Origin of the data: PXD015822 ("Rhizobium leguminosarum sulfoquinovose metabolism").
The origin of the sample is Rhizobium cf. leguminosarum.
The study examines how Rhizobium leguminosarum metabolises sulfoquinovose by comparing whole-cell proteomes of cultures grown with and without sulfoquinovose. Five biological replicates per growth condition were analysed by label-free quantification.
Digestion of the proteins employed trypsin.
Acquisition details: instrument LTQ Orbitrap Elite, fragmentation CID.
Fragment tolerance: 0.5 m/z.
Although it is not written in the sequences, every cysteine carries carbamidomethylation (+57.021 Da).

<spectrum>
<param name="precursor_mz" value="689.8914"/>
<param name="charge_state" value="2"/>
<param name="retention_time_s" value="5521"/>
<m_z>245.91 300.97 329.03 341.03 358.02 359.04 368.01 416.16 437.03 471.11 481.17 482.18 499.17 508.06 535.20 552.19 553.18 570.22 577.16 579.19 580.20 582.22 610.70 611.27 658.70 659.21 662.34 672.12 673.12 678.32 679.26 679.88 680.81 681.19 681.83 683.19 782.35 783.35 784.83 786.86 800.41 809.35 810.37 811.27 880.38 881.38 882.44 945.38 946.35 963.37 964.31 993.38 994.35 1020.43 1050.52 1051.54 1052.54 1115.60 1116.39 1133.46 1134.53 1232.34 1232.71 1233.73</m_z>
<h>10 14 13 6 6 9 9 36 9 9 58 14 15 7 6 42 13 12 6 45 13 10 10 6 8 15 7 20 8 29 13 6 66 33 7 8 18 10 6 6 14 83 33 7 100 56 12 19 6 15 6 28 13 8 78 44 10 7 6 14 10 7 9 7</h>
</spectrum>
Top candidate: GTGLGLAMVYGIVK, confident
Modified residues: none | Molecular formula: C63H107N15O17S | Share of listed intensity explained: 82% | Measured neutral mass: 1377.768 Da
Assigned peaks: b4 = 329.03, a5 = 358.02, y3 = 359.04, b5-H2O = 368.01, y4 = 416.16, a6 = 471.11, b6-H2O = 481.17, b6-H2O iso1 = 482.18, b6 = 499.17, b7-H2O = 552.19, b7-H2O iso1 = 553.18, b7 = 570.22, y5 = 579.19, y5 iso1 = 580.20, y11++ = 582.22, y12++ = 610.70, y6 = 678.32, y6 iso1 = 679.26, p-H2O++ = 680.81, b8-H2O = 683.19, b9-H2O = 782.35, b9-H2O iso1 = 783.35, b9 = 800.41, y7 = 809.35, y7 iso1 = 810.37, y8 = 880.38, y8 iso1 = 881.38, b10-H2O = 945.38, b10-H2O iso1 = 946.35, b10 = 963.37, b10 iso1 = 964.31, y9 = 993.38, y9 iso1 = 994.35, b11 = 1020.43, y10 = 1050.52, y10 iso1 = 1051.54, b12-H2O = 1115.60, b12 = 1133.46, b12 iso1 = 1134.53, b13 = 1232.71, b13 iso1 = 1233.73